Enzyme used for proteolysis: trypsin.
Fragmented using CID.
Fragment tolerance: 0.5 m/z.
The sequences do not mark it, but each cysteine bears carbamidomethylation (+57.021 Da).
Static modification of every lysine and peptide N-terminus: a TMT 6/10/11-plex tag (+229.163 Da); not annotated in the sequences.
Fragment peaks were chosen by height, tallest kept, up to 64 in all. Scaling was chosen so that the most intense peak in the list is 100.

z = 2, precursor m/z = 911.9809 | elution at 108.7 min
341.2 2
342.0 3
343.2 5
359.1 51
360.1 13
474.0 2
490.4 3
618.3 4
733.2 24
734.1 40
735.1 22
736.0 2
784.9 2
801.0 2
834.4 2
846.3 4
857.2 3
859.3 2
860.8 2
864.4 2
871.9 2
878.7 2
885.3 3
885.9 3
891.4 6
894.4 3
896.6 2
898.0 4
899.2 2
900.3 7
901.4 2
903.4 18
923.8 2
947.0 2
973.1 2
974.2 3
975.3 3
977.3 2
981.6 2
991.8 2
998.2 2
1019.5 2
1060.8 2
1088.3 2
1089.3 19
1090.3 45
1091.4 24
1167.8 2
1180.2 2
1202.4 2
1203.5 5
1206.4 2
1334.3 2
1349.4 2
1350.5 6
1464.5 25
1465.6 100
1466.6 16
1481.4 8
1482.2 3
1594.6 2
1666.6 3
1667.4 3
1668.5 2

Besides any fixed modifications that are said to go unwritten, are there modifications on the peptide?
No, nothing to report.

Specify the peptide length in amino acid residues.
A total of 13 residues.

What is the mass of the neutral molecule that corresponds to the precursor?
Evaluating 2 × (m/z − 1.00728) gives 1821.947 Da.

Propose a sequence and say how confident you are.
{"LFQDLQDLFDPSR": "99%"}

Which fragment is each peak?
y3-NH3 342.0
b1 343.2
y3 359.1
y3 13C 360.1
y4 474.0
b3 618.3
b4 733.2
y6 734.1
y6 13C 735.1
b5 846.3
b6 974.2
b7 1089.3
y9 1090.3
y9 13C 1091.4
b8 1202.4
b9 1349.4
b10 1464.5